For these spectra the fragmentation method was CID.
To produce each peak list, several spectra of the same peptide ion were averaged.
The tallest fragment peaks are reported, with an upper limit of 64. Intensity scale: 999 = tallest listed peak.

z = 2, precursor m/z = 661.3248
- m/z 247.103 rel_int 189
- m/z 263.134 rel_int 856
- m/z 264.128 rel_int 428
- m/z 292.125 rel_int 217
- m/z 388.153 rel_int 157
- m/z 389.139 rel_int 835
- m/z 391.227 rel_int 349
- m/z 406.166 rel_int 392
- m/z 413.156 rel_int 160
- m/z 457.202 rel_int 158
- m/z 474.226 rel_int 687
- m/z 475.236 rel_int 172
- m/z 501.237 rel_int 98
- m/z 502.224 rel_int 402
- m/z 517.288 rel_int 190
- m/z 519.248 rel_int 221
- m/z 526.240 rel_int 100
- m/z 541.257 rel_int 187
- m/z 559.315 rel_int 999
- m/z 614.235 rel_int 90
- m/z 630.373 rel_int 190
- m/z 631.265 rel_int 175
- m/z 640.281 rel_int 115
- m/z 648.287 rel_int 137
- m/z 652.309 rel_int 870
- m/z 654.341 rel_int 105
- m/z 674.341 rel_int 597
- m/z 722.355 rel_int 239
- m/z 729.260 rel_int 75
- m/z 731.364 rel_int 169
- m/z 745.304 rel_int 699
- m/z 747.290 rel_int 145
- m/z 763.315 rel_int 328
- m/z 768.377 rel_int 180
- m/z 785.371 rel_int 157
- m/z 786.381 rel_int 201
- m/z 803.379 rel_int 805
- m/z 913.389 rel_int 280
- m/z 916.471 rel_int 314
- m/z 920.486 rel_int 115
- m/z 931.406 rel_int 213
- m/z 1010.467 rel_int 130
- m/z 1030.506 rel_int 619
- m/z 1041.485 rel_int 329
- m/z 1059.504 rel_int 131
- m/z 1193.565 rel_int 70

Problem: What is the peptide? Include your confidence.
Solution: {"QYNIEDPAKPF": "99%"}

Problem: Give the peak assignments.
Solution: 263.134 (y2) | 264.128 (a2) | 292.125 (b2) | 388.153 (b3-H2O) | 389.139 (b3-NH3) | 391.227 (y3) | 406.166 (b3) | 413.156 (internal-EDPA) | 501.237 (b4-H2O) | 502.224 (b4-NH3) | 519.248 (b4) | 559.315 (y5) | 631.265 (b5-NH3) | 648.287 (b5) | 652.309 (precursor-H2O++) | 674.341 (y6) | 745.304 (b6-H2O) | 763.315 (b6) | 785.371 (y7-H2O) | 803.379 (y7) | 913.389 (b8-H2O) | 916.471 (y8) | 931.406 (b8) | 1030.506 (y9) | 1041.485 (b9-H2O) | 1059.504 (b9) | 1193.565 (y10)

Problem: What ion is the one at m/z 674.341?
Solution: Ion: y6. m/z: 674.341. Corresponds to the last 6 residues (DPAKPF), charge 1+.

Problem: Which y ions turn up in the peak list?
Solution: y2, y3, y5, y6, y7, y8, y9 and y10.

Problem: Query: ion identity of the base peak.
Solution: What appears at m/z 559.315 is y5, namely the last 5 residues (PAKPF), charge 1+.